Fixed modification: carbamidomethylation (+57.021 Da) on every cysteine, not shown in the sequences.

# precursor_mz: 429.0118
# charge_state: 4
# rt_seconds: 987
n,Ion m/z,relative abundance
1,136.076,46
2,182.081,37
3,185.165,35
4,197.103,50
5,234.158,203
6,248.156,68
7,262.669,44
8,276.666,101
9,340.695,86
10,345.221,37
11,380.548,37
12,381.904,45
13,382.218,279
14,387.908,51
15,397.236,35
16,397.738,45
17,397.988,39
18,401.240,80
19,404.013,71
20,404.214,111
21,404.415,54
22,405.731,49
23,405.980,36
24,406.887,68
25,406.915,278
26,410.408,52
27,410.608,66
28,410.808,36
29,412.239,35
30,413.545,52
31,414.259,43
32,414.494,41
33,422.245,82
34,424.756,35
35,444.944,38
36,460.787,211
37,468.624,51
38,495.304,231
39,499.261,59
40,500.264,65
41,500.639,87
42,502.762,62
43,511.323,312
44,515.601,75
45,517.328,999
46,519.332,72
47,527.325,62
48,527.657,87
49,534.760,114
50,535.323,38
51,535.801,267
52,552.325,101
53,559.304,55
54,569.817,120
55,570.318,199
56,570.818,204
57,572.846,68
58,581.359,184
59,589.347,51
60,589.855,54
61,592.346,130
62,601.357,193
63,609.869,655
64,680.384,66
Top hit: GRPALGQLTRKPKKY, 0.99
PTMs: none
Chemical formula: C77H133N25O19
Theoretical neutral mass: 1712.0210 Da
Precursor mass error: -1.7 ppm
Intensity explained: 59%
Bond coverage: 9 of 14
Residues whose order the peaks leave open: G1-R2, P3-A4, T9-K11, P12-K13
Peak labels:
- imm(Y), 136.076
- y1, 182.081
- b2-NH3, 197.103
- b5++, 248.156
- b6++, 276.666
- b7++, 340.695
- y8+++, 345.221
- b4, 382.218
- y9+++, 387.908
- b8++, 397.236
- y10+++, 406.915
- precursor-NH3++++, 424.756
- y7++, 460.787
- b13+++, 468.624
- b5, 495.304
- y13+++, 500.639
- b14+++, 511.323
- y8++, 517.328
- y4, 535.323
- b6, 552.325
- y9-NH3++, 572.846
- y9++, 581.359
- b11++, 589.855
- y10-NH3++, 601.357
- y10++, 609.869
- b7, 680.384

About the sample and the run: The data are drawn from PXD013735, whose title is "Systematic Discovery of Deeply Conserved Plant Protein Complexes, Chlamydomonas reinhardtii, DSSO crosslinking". The origin of the sample is Chlamydomonas reinhardtii. The sample: run type: fraction series; strain: UTEX 90; material: whole-cell native extract; treatment: DSSO crosslinking (0.5 mM, 1 hour); extract: size exclusion chromatography fraction of native extract; fraction: SEC fraction 6. Digestion was done with chymotrypsin. Fragment spectra were generated by CID and measured on Orbitrap Fusion Lumos.